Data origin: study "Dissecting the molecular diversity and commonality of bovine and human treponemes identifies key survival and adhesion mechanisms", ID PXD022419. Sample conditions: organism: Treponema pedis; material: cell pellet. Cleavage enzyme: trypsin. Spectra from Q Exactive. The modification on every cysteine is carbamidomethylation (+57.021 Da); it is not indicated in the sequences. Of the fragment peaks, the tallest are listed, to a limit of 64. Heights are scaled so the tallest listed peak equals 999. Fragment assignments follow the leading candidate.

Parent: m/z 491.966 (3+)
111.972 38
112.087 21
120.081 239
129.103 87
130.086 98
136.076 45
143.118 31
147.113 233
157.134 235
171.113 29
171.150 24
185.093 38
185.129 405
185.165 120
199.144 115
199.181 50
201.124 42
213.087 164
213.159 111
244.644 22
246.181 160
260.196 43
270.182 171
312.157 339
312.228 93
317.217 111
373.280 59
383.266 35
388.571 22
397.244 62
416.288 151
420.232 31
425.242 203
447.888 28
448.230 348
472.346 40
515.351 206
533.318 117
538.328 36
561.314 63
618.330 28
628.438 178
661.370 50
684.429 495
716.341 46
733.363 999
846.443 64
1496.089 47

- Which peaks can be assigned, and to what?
  147.113 [y1], 246.181 [y2], 317.217 [y3], 416.288 [y4], 515.351 [y5], 628.438 [y6], 448.230 [b4], 561.314 [b5], 618.330 [b6], 733.363 [b7], 846.443 [b8], 129.103 [y1-18], 130.086 [y1-17], 716.341 [b7-17], 420.232 [a4], 533.318 [a5], 143.118 [GI-28 internal], 171.113 [GI internal], 171.150 [VV-28 internal], 185.165 [IV-28 internal], 199.144 [VV internal], 213.159 [IV internal], 270.182 [VVA internal], 312.228 [IVV internal], 383.266 [IVVA internal], 112.087 [imm(R-17)], 136.076 [imm(Y)]

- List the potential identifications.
  RYAGIGDIIVVAVK, 99%

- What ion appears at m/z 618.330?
  The signal at m/z 618.330 is annotated b6: the first 6 residues (RYAGIG), charge 1+.

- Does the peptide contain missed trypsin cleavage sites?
  Yes, 1: after R1.

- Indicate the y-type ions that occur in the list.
  y1, y2, y3, y4, y5 and y6.